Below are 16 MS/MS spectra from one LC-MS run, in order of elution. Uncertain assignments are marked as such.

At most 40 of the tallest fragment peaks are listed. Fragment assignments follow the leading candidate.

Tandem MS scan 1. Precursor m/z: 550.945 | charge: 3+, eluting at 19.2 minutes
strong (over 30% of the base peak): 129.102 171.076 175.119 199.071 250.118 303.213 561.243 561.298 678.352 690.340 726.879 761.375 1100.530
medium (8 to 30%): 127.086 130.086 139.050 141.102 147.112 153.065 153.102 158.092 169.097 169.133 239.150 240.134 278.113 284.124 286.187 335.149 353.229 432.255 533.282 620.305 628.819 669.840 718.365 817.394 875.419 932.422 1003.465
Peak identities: 175.12 y1; 303.21 y2; 432.26 y3; 561.30 y4; 690.34 y5; 761.38 y6; 875.42 y7; 1100.53 y9; 628.82 y10++; 678.35 y11++; 726.88 y12++; 199.07 b2; 158.09 y1-NH3; 286.19 y2-NH3; 620.31 y10-NH3++; 669.84 y11-NH3++; 718.37 y12-NH3++; 278.11 b3-H2O; 533.28 b5-H2O; 171.08 a2; 353.23 PVR internal
Suggested sequence: (+26.02)-DGPVRPQNAEEEKR
Confidence: probable
Close rivals: none
From protein: Zinc transporter SLC39A7 (SLC39A7, Q92504) | Location: 298-311

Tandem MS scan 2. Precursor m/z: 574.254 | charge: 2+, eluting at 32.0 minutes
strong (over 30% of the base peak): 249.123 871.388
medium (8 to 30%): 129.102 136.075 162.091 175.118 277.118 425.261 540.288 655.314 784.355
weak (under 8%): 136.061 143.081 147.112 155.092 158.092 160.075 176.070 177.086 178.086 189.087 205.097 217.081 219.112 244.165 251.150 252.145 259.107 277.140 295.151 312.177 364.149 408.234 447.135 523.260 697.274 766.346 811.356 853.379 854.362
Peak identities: 175.12 y1; 312.18 y2; 425.26 y3; 540.29 y4; 655.31 y5; 784.36 y6; 871.39 y7; 277.12 b2; 364.15 b3; 158.09 y1-NH3; 295.15 y2-NH3; 408.23 y3-NH3; 523.26 y4-NH3; 766.35 y6-H2O; 853.38 y7-H2O; 854.36 y7-NH3; 259.11 b2-H2O; 249.12 a2; 189.09 SE-CO internal; 217.08 SE internal; 251.15 IH internal; 447.14 SEDD internal; 136.08 immonium Y
Suggested sequence: (+26.02)-SYSEDDIHR
Confidence: probable
Close rivals: none

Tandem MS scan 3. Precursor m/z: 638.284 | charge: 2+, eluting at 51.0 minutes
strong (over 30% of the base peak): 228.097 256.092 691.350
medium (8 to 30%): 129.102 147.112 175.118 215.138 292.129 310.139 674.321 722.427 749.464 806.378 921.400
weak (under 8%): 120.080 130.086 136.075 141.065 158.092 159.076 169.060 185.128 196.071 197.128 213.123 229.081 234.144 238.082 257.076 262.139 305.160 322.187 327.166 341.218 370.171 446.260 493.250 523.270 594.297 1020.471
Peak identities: 175.12 y1; 322.19 y2; 493.25 y4; 594.30 y5; 691.35 y6; 806.38 y7; 921.40 y8; 1020.47 y9; 256.09 b2; 158.09 y1-NH3; 305.16 y2-NH3; 674.32 y6-NH3; 238.08 b2-H2O; 228.10 a2; 327.17 a3; 141.07 TG-H2O internal; 159.08 TG internal; 370.17 PTGN internal; 120.08 immonium F
Suggested sequence: (+26.02)-DNVDDPTGNFR
Confidence: probable
Close rivals: none
From protein: Vesicular integral-membrane protein VIP36 (LMAN2, Q12907) | Location: 304-314

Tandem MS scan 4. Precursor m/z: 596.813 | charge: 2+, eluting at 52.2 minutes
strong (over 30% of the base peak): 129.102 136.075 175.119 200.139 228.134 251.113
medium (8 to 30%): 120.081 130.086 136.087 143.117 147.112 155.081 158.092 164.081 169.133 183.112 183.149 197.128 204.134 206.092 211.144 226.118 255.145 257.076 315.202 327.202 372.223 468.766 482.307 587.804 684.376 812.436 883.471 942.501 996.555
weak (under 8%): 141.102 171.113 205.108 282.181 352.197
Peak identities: 147.11 y1; 315.20 y3; 372.22 y4; 942.50 y9; 164.08 b1; 251.11 b2; 129.10 y1-H2O; 130.09 y1-NH3; 200.14 y2-H2O; 136.09 a1; 587.80 p-H2O++; 226.12 GPA internal
Suggested sequence: (+26.02)-HSPLTQMGPAK
Confidence: probable
Close rivals: none
From protein: Small ribosomal subunit protein bS1m (MRPS28, Q9Y2Q9) | Location: 86-96

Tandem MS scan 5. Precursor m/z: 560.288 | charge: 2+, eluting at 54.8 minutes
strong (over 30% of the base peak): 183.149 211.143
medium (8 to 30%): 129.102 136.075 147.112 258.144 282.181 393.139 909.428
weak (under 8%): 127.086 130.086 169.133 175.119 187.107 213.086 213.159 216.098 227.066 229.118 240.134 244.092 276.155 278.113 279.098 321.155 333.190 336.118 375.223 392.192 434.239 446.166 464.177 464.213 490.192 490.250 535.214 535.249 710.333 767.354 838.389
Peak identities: 147.11 y1; 276.16 y2; 375.22 y3; 490.25 y4; 710.33 y6; 767.35 y7; 838.39 y8; 909.43 y9; 211.14 b2; 282.18 b3; 129.10 y1-H2O; 130.09 y1-NH3; 258.14 y2-H2O; 183.15 a2; 229.12 VE internal; 278.11 GGY internal; 279.10 YD internal; 336.12 GYD internal; 393.14 GGYD internal; 136.08 immonium Y
Suggested sequence: (+26.02)-ALAAGGYDVEK
Confidence: probable
Close rivals: none
From protein: Histone H1.5 (H1-5, P16401) | Location: 68-78

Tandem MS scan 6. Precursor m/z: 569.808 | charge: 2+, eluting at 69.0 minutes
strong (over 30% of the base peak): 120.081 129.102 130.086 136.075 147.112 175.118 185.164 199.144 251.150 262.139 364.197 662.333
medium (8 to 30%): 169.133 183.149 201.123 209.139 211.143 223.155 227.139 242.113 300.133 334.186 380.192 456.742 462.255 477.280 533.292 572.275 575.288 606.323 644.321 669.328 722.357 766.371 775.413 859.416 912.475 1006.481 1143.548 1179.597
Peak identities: 147.11 y1; 262.14 y2; 462.26 y4; 533.29 y5; 662.33 y6; 775.41 y7; 912.48 y8; 456.74 y8++; 227.14 b2; 364.20 b3; 477.28 b4; 606.32 b5; 129.10 y1-H2O; 130.09 y1-NH3; 644.32 y6-H2O; 199.14 a2; 201.12 SL internal; 223.16 LH-CO internal; 251.15 LH internal; 380.19 HLE internal
Suggested sequence: (+26.02)-SLHLEASLDK
Confidence: probable
Close rivals: none
From protein: Beta-arrestin-2 (ARRB2, P32121) | Location: 197-206

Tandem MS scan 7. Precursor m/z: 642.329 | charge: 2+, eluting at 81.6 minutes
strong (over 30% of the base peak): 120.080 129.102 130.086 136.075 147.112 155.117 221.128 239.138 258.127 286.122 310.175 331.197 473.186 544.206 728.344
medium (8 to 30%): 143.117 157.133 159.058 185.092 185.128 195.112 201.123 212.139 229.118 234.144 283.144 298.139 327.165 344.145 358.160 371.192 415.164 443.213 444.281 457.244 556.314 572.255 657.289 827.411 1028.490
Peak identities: 147.11 y1; 310.18 y2; 457.24 y3; 556.31 y4; 1028.49 y8; 371.19 b3; 728.34 b6; 827.41 b7; 129.10 y1-H2O; 130.09 y1-NH3; 327.17 y5-H2O++; 239.14 b2-NH3; 201.12 DI-CO internal; 229.12 DI internal; 344.15 EDV internal; 358.16 DIE internal; 473.19 DIED internal; 120.08 immonium F; 136.08 immonium Y
Suggested sequence: (+26.02)-TKDIEDVFYK
Confidence: probable
Close rivals: none
From protein: Serine/arginine-rich splicing factor 1 (SRSF1, Q07955) | Location: 29-38

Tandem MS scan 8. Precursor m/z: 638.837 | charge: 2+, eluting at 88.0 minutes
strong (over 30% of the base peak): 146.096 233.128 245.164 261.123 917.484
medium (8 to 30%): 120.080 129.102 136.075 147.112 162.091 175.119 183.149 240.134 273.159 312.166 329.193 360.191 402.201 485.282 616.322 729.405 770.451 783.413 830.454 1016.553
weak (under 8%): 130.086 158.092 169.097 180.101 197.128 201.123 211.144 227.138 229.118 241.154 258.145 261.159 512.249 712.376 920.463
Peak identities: 175.12 y1; 329.19 y3; 485.28 y5; 616.32 y6; 729.41 y7; 830.45 y8; 917.48 y9; 1016.55 y10; 261.12 b2; 360.19 b3; 158.09 y1-NH3; 312.17 y3-NH3; 712.38 y7-NH3; 233.13 a2; 197.13 VP internal; 136.08 immonium Y
Suggested sequence: (+26.02)-AYVSTLMGVPGR
Confidence: probable
Close rivals: none
From protein: Eukaryotic translation initiation factor 3 subunit F (EIF3F, O00303) | Location: 215-226

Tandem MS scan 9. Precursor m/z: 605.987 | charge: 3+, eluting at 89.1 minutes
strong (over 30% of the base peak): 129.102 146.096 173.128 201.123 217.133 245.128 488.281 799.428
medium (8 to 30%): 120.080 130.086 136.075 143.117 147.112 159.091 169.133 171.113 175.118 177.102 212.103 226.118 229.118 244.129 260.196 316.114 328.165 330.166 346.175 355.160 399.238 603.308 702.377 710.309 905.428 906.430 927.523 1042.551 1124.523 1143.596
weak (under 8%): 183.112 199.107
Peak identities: 175.12 y1; 488.28 y4; 603.31 y5; 702.38 y6; 799.43 y7; 927.52 y8; 1042.55 y9; 1143.60 y10; 245.13 b2; 346.18 b3; 328.17 b3-H2O; 146.10 a1; 217.13 a2; 173.13 TV-CO internal; 183.11 TV-H2O internal; 201.12 TV internal; 229.12 VE internal; 244.13 DK internal; 316.11 DEA internal; 330.17 TVE internal; 120.08 immonium F
Suggested sequence: (+26.02)-FATVEVTDKPVDEALR
Confidence: probable
Close rivals: none
From protein: Heme-binding protein 1 (HEBP1, Q9NRV9) | Location: 41-56

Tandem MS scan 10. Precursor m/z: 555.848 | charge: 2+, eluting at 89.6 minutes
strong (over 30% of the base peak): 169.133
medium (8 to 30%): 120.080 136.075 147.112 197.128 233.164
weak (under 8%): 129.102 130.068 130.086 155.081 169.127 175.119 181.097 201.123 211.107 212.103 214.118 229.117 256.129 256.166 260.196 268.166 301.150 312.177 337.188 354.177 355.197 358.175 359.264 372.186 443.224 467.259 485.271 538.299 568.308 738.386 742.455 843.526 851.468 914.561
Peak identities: 147.11 y1; 260.20 y2; 359.26 y3; 843.53 y9; 914.56 y10; 197.13 b2; 268.17 b3; 355.20 b4; 568.31 b7; 129.10 y1-H2O; 130.09 y1-NH3; 337.19 b4-H2O; 169.13 a2; 214.12 AAA internal; 256.17 AAL internal; 301.15 ASAA internal
Suggested sequence: (+26.02)-AVASAAAALVLK
Confidence: probable
Close rivals: none
From protein: Talin-1 (TLN1, Q9Y490) | Location: 674-685

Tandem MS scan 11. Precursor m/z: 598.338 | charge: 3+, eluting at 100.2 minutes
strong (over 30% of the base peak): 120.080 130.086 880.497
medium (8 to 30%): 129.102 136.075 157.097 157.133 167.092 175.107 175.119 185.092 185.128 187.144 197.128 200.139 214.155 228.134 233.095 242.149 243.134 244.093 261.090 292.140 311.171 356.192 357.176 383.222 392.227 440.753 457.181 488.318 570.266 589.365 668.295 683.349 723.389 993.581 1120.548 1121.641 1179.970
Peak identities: 175.12 y1; 488.32 y4; 589.37 y5; 392.23 y6++; 880.50 y7; 440.75 y7++; 993.58 y8; 1121.64 y9; 383.22 y6-H2O++; 185.09 b2-H2O; 175.11 a2; 356.19 NIQ internal; 357.18 IEN internal
Suggested sequence: TTIENIQLPH(+57.02)TLLSR
Confidence: probable
Close rivals: none
From protein: DNA replication licensing factor MCM4 (MCM4, P33991) | Location: 629-643

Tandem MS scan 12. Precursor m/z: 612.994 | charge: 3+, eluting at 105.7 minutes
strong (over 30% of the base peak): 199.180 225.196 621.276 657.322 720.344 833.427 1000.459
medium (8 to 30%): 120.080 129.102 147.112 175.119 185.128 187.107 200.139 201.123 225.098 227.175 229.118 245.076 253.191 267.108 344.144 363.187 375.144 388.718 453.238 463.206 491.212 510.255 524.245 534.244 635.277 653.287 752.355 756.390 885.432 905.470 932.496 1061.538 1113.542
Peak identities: 175.12 y1; 463.21 y4; 534.24 y5; 621.28 y6; 720.34 y7; 833.43 y8; 932.50 y9; 1061.54 y10; 253.19 b2; 388.72 b7++; 905.47 b8; 453.24 b8++; 375.14 y3-NH3; 225.20 a2; 187.11 VS internal; 201.12 LS internal; 225.10 SH internal; 229.12 EV internal; 267.11 HE internal
Suggested sequence: (+26.02)-LIEGLSHEVIVSAAC(+57.02)GR
Confidence: likely
Close rivals: none

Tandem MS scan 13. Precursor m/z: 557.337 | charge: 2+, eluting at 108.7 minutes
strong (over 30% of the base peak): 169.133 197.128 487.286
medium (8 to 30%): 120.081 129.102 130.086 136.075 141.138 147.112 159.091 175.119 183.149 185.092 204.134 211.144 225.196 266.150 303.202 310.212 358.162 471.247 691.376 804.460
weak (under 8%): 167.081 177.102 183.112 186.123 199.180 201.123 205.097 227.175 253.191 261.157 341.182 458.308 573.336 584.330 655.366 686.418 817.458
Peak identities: 147.11 y1; 204.13 y2; 303.20 y3; 487.29 y5; 691.38 y7; 804.46 y8; 197.13 b2; 310.21 b3; 129.10 y1-H2O; 130.09 y1-NH3; 186.12 y2-H2O; 169.13 a2; 167.08 PS-H2O internal; 177.10 GF-CO internal; 185.09 PS internal; 199.18 LI-CO internal; 205.10 GF internal; 227.18 LI internal; 341.18 PSVG internal; 120.08 immonium F
Suggested sequence: (+26.02)-VALIGFPSVGK
Confidence: probable
Close rivals: none
From protein: Developmentally-regulated GTP-binding protein 2 (DRG2, P55039) | Location: 65-75

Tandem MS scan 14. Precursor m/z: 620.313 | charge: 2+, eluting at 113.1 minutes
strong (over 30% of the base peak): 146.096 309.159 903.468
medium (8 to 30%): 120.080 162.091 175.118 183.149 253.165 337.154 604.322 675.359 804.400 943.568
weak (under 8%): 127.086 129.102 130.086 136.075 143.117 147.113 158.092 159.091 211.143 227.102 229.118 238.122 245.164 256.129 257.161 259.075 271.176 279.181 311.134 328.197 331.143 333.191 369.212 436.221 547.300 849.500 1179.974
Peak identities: 175.12 y1; 547.30 y5; 604.32 y6; 675.36 y7; 804.40 y8; 903.47 y9; 337.15 b2; 436.22 b3; 158.09 y1-NH3; 257.16 y2-NH3; 328.20 y3-NH3; 162.09 a1; 309.16 a2; 229.12 VE internal; 331.14 AGAM internal; 120.08 immonium F; 136.08 immonium Y
Suggested sequence: (+26.02)-YFVEAGAMAVR
Confidence: likely
Close rivals: none

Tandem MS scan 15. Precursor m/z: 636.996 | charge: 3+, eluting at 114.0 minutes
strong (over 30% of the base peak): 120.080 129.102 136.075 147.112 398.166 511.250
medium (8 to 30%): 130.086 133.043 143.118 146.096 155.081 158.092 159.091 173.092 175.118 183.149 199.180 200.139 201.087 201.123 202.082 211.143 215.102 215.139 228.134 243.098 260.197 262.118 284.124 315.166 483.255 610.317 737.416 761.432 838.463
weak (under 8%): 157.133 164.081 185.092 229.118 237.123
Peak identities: 147.11 y1; 260.20 y2; 737.42 y6; 838.46 y7; 284.12 b2; 398.17 b3; 511.25 b4; 610.32 b5; 129.10 y1-H2O; 130.09 y1-NH3; 483.26 a4; 173.09 AE-CO internal; 200.14 NI-CO internal; 201.09 AE internal; 202.08 SN internal; 228.13 NI internal; 262.12 FN internal; 315.17 SNL internal; 120.08 immonium F; 136.08 immonium Y
Suggested sequence: (+26.02)-EQNIVFNAETYSNLIK
Confidence: probable
Close rivals: none
From protein: Leucine-rich PPR motif-containing protein, mitochondrial (LRPPRC, P42704) | Location: 1060-1075

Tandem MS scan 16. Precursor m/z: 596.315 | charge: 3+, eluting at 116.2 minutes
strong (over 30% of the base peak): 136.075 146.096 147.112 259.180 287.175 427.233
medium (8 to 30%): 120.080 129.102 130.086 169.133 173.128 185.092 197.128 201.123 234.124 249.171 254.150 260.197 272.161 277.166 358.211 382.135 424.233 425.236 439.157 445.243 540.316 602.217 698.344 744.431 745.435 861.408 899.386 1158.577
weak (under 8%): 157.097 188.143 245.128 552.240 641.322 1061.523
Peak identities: 147.11 y1; 260.20 y2; 641.32 y5; 698.34 y6; 861.41 y7; 1061.52 y9; 1158.58 y10; 287.18 b2; 358.21 b3; 445.24 b4; 129.10 y1-H2O; 130.09 y1-NH3; 427.23 b4-H2O; 540.32 b5-H2O; 259.18 a2; 157.10 PS-CO internal; 173.13 SI-CO internal; 185.09 PS internal; 201.12 SI internal; 254.15 ASI-H2O internal; 272.16 ASI internal; 382.14 HED internal; 439.16 GHED internal; 120.08 immonium F; 136.08 immonium Y
Suggested sequence: (+26.02)-IFASIAPSIYGHEDIK
Confidence: probable
Close rivals: none
From protein: DNA replication licensing factor MCM2 (MCM2, P49736) | Location: 477-492

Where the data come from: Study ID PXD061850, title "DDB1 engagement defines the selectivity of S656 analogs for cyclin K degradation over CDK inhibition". The sample analysed here came from Homo sapiens. Protease: trypsin. Fragment spectra were generated by HCD and measured on Q Exactive HF.